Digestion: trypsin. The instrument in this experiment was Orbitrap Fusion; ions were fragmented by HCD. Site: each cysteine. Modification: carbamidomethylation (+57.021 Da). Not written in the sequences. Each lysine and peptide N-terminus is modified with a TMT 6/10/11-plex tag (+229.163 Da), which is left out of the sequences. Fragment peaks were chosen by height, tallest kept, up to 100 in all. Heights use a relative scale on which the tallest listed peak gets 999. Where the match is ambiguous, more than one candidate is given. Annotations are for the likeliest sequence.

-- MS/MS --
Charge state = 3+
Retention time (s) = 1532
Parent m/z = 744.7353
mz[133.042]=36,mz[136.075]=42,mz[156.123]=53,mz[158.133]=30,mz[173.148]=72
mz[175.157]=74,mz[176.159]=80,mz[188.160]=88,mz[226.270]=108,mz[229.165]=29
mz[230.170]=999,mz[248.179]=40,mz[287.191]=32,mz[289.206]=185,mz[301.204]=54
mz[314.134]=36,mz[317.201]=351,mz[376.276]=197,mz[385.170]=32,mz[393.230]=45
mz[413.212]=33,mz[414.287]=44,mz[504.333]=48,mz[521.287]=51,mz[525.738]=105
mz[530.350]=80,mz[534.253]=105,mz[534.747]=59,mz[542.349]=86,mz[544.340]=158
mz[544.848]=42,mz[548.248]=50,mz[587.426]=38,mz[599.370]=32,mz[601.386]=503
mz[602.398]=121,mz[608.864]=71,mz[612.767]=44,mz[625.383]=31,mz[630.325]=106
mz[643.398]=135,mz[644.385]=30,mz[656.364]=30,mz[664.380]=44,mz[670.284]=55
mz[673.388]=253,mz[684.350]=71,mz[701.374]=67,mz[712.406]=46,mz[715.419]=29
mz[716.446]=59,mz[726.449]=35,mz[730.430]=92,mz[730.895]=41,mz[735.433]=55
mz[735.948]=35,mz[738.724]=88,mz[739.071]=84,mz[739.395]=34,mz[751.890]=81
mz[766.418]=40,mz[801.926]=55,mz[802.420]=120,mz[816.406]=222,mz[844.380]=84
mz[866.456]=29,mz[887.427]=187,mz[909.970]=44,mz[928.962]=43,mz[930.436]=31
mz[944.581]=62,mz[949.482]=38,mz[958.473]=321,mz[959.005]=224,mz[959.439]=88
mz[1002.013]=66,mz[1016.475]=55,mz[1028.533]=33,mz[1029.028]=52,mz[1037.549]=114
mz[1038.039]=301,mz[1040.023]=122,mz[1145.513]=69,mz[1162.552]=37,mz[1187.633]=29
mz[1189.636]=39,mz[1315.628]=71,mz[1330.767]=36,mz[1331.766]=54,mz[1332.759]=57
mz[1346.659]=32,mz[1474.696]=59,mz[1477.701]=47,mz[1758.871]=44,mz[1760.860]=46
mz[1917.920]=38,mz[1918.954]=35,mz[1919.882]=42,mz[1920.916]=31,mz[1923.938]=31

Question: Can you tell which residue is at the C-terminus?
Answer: That is lysine (K).

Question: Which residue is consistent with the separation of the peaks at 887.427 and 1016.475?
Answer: With a residue mass of 129.043, glutamate (E) matches the gap of 129.048.

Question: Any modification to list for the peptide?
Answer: No, nothing to report.

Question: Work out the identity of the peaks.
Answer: {"376.276": "y1+ +K", "504.333": "y2+ +Q", "601.386": "y3+ +P", "730.430": "y4+ +E", "544.340": "y5++ +K", "608.864": "y6++ +E", "673.388": "y7++ +E", "730.895": "y8++ +D", "766.418": "y9++ +A", "801.926": "y10++ +A", "866.456": "y11++ +E", "909.970": "y12++ +S", "317.201": "b1+ +S", "630.325": "b4+ +PSE", "701.374": "b5+ +A", "887.427": "b7+ +AD", "1016.475": "b8+ +E", "1145.513": "b9+ +E", "751.890": "b10++ +K", "816.406": "b11++ +E", "928.962": "b13++ +PQ", "712.406": "y4-H2O+", "664.380": "y7-H2O++", "949.482": "y13-H2O++", "289.206": "a1+", "738.724": "precursor-H2O+++", "314.134": "int PSE", "385.170": "int PSEA", "230.170": "intact tag"}

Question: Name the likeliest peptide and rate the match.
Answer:
#1 SPSEAADEEKEPQK - 99%